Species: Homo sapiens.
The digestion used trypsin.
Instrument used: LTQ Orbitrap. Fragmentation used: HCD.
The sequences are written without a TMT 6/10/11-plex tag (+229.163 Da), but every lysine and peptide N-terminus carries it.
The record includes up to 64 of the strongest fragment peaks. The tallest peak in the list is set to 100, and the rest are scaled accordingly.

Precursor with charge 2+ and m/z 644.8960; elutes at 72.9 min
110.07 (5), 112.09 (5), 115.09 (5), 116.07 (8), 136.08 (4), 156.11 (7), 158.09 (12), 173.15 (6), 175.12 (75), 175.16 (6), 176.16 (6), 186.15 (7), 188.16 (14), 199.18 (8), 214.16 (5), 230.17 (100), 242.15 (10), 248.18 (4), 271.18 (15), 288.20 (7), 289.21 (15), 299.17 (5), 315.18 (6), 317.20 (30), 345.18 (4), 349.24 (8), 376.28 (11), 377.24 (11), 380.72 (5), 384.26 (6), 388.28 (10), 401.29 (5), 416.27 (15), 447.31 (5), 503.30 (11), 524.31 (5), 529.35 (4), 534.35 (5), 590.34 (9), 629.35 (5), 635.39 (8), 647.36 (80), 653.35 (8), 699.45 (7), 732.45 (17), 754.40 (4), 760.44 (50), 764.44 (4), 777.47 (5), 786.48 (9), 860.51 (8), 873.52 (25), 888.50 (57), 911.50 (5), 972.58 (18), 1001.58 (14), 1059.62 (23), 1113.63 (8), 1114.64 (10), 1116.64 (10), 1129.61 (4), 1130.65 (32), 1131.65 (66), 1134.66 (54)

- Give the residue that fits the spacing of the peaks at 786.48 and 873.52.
  They sit 87.04 apart, and that matches serine (S) (residue mass 87.03).

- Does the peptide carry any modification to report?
  None.

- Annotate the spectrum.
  {"175.12": "y1", "288.20": "y2", "401.29": "y3", "529.35": "y4", "699.45": "y6", "786.48": "y7", "873.52": "y8", "972.58": "y9", "317.20": "b1", "416.27": "b2", "503.30": "b3", "590.34": "b4", "647.36": "b5", "760.44": "b6", "888.50": "b7", "1001.58": "b8", "158.09": "y1-NH3", "271.18": "y2-NH3", "384.26": "y3-NH3", "629.35": "b5-H2O", "289.21": "a1", "388.28": "a2", "732.45": "a6", "860.51": "a7", "214.16": "IQ-CO internal", "242.15": "IQ internal", "299.17": "GIQ internal", "345.18": "SSGI internal", "112.09": "immonium R-NH3", "230.17": "whole tag"}

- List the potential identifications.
  1) SVSSGIQLIR [99%]

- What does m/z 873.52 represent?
  The annotation at m/z 873.52 is y8, which stands for the last 8 residues (SSGIQLIR), charge 1+.

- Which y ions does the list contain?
  y1, y2, y3, y4, y6, y7, y8 and y9.